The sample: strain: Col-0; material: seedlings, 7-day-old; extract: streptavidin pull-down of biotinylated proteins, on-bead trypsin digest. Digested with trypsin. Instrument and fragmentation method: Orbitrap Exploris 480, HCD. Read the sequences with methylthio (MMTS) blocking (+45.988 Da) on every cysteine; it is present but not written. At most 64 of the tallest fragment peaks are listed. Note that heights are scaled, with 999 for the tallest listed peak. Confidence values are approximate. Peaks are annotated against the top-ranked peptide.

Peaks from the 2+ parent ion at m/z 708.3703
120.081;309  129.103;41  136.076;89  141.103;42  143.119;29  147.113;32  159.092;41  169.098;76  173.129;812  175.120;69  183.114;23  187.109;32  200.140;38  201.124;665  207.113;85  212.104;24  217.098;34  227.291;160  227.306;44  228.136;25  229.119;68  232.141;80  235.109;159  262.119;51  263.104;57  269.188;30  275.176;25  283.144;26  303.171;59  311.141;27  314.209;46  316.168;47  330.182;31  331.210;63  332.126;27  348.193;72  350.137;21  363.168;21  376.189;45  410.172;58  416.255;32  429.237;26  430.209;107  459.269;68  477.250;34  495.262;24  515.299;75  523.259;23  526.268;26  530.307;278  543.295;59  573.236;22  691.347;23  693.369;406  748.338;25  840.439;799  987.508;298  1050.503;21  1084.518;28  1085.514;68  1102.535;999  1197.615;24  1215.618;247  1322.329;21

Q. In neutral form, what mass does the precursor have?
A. That works out to 1414.726 Da: (m/z − 1.00728) × 2.

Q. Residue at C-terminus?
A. The residue is arginine (R).

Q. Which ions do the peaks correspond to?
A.
120.081: Imm-F
136.076: Imm-Y
173.129: a2
175.120: y1
183.114: b2-H2O
200.140: internal-QV-CO
201.124: b2
207.113: internal-YA-CO
228.136: internal-QV
229.119: internal-LN[Deamidated]
232.141: y2
235.109: internal-YA
263.104: internal-N[Deamidated]F
283.144: internal-FY-CO
311.141: internal-FY
314.209: b3
331.210: y3
363.168: internal-YAQ
376.189: internal-LN[Deamidated]F
410.172: internal-N[Deamidated]FF
429.237: b4
459.269: y4
523.259: internal-LN[Deamidated]FF
530.307: y5
573.236: internal-N[Deamidated]FFY
693.369: y6
840.439: y7
987.508: y8
1102.535: y9
1215.618: y10

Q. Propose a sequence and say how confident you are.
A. SLLN[Deamidated]FFYAQVGR (very high, 99%)

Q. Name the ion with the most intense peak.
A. For m/z 1102.535, the assignment is y9: the last 9 residues (NFFYAQVGR), charge 1+.